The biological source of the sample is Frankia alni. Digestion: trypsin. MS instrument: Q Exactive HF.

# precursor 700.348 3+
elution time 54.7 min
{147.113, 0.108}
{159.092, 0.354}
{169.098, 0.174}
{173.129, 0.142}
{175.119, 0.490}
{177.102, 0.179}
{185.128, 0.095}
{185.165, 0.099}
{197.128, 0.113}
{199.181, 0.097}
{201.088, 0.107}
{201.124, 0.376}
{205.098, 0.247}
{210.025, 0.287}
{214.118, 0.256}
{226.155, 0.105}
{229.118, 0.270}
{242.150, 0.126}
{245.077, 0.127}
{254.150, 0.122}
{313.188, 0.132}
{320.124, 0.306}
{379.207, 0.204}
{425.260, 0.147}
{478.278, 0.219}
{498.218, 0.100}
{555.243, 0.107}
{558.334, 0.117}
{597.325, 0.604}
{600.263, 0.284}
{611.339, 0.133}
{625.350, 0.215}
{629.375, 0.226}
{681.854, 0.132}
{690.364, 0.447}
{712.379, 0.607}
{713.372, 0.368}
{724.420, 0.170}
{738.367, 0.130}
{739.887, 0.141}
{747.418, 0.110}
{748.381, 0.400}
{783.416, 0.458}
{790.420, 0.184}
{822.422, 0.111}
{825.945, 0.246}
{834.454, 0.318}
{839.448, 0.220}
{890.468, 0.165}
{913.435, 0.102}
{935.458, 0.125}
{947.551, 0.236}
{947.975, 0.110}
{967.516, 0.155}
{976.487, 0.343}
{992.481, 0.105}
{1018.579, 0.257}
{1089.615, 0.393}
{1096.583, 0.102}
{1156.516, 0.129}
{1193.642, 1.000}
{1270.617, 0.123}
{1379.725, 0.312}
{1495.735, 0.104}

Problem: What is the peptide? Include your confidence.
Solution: FGDEATVWPEKDLWHLR (prob. 99%)

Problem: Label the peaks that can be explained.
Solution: 159.092 (W immonium); 173.129 (internal TV-CO); 175.119 (y1); 177.102 (a2); 201.088 (internal EA); 201.124 (internal TV); 205.098 (b2); 229.118 (internal DL); 245.077 (internal DE); 320.124 (b3); 425.260 (y3); 597.325 (y9++); 611.339 (y4); 681.854 (y10-NH3++); 690.364 (y10++); 724.420 (y5); 739.887 (y11++); 790.420 (y12++); 822.422 (y6-NH3); 825.945 (y13++); 839.448 (y6); 890.468 (y14++); 947.975 (y15++); 976.487 (y16++); 1096.583 (y8); 1193.642 (y9); 1379.725 (y10)

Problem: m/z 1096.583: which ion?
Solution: The peak at m/z 1096.583 is the ion y8, which here means the last 8 residues (EKDLWHLR), charge 1+.

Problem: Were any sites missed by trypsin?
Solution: The sequence shows 1: after K11.